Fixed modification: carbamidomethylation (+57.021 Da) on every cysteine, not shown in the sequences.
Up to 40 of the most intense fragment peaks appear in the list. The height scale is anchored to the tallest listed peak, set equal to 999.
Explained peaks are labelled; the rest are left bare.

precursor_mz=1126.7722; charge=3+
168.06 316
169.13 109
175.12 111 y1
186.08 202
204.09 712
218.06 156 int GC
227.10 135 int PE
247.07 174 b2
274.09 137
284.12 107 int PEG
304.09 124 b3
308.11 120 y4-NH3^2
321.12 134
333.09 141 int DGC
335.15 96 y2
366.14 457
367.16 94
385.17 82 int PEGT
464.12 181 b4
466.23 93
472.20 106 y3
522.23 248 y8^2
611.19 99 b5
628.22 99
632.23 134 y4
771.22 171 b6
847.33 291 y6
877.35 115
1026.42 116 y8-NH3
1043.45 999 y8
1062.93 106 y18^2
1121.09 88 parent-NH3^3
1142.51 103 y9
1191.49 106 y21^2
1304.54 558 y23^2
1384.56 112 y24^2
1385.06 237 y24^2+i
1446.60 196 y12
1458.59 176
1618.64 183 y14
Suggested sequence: MDGCFCPEGTVYDDIGDSGCVPVSQCHCR (confidence 0.99)
Elemental formula: C135H204N40O50S6
Share of listed intensity explained: 67%
Backbone bonds with an ion: 16 of 28
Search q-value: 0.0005
Measured neutral mass: 3377.295 Da
Order not fixed by the main ion series: M1-D2, P7-E8, G9-V11, Y12-I15, G16-D17, S18-C20, P22-V23, S24-Q25

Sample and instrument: The enzyme used for digestion was trypsin. Fragmentation was done with HCD.